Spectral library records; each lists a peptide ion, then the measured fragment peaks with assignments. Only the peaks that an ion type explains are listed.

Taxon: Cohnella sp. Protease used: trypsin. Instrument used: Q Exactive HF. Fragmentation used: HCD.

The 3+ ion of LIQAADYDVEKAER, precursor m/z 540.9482
* MZ:101.071 | i:226 | ann:Q immonium
* MZ:102.055 | i:117 | ann:E immonium
* MZ:136.076 | i:248 | ann:Y immonium
* MZ:175.119 | i:311 | ann:y1
* MZ:199.181 | i:999 | ann:a2
* MZ:200.104 | i:104 | ann:internal QA
* MZ:227.176 | i:261 | ann:b2
* MZ:375.200 | i:126 | ann:y3
* MZ:503.298 | i:128 | ann:y4
* MZ:505.252 | i:272 | ann:y8^2
* MZ:562.766 | i:238 | ann:y9^2
* MZ:598.284 | i:271 | ann:y10^2
* MZ:632.339 | i:191 | ann:y5
* MZ:633.802 | i:324 | ann:y11^2
* MZ:688.828 | i:402 | ann:y12-H2O^2
* MZ:689.322 | i:796 | ann:y12-NH3^2
* MZ:697.833 | i:108 | ann:y12^2
* MZ:698.335 | i:112 | ann:y12^2 13C
* MZ:731.407 | i:157 | ann:y6
* MZ:846.435 | i:213 | ann:y7
* MZ:1009.495 | i:138 | ann:y8
* MZ:1124.524 | i:112 | ann:y9
* MZ:1195.565 | i:136 | ann:y10
Confidence in the match: 99%

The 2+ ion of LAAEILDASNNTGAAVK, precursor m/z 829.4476
* MZ:130.086 | i:97 | ann:y1-NH3
* MZ:147.113 | i:162 | ann:y1
* MZ:157.134 | i:116 | ann:a2
* MZ:185.129 | i:352 | ann:b2
* MZ:201.088 | i:265 | ann:internal AE
* MZ:243.135 | i:89 | ann:internal EI
* MZ:246.182 | i:86 | ann:y2
* MZ:256.166 | i:327 | ann:b3
* MZ:272.125 | i:219 | ann:internal AAE
* MZ:314.171 | i:301 | ann:internal AEI
* MZ:317.220 | i:107 | ann:y3
* MZ:357.213 | i:218 | ann:a4
* MZ:385.208 | i:934 | ann:b4
* MZ:427.256 | i:113 | ann:internal AEIL
* MZ:445.278 | i:131 | ann:y5
* MZ:470.300 | i:280 | ann:a5
* MZ:498.292 | i:451 | ann:b5
* MZ:546.326 | i:121 | ann:y6
* MZ:611.377 | i:80 | ann:b6
* MZ:660.370 | i:102 | ann:y7
* MZ:774.411 | i:141 | ann:y8
* MZ:861.445 | i:447 | ann:y9
* MZ:932.482 | i:435 | ann:y10
* MZ:1030.484 | i:90 | ann:y11-NH3
* MZ:1047.505 | i:983 | ann:y11
* MZ:1160.592 | i:999 | ann:y12
* MZ:1273.678 | i:346 | ann:y13
* MZ:1402.711 | i:77 | ann:y14
Confidence in the match: 99%

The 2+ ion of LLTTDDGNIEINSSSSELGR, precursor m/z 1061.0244
* MZ:199.181 | i:261 | ann:a2
* MZ:227.175 | i:301 | ann:b2
* MZ:232.141 | i:293 | ann:y2
* MZ:318.128 | i:70 | ann:internal TTD
* MZ:328.224 | i:149 | ann:b3
* MZ:345.224 | i:176 | ann:y3
* MZ:433.158 | i:145 | ann:internal TTDD
* MZ:474.267 | i:66 | ann:y4
* MZ:561.295 | i:140 | ann:y5
* MZ:641.316 | i:72 | ann:b6-H2O
* MZ:648.331 | i:190 | ann:y6
* MZ:735.370 | i:228 | ann:y7
* MZ:812.376 | i:67 | ann:b8-H2O
* MZ:813.362 | i:129 | ann:b8-NH3
* MZ:822.392 | i:375 | ann:y8
* MZ:830.391 | i:115 | ann:b8
* MZ:919.412 | i:70 | ann:y9-NH3
* MZ:936.438 | i:891 | ann:y9
* MZ:939.424 | i:68 | ann:y18-NH3^2
* MZ:943.471 | i:176 | ann:b9
* MZ:1049.525 | i:546 | ann:y10
* MZ:1052.010 | i:103 | ann:precursor-H2O^2
* MZ:1055.491 | i:82 | ann:b10-NH3
* MZ:1178.565 | i:999 | ann:y11
* MZ:1291.644 | i:302 | ann:y12
* MZ:1462.730 | i:261 | ann:y14
* MZ:1577.725 | i:125 | ann:y15
* MZ:1578.720 | i:138 | ann:y15 13C
* MZ:1692.768 | i:102 | ann:y16
Confidence in the match: 99%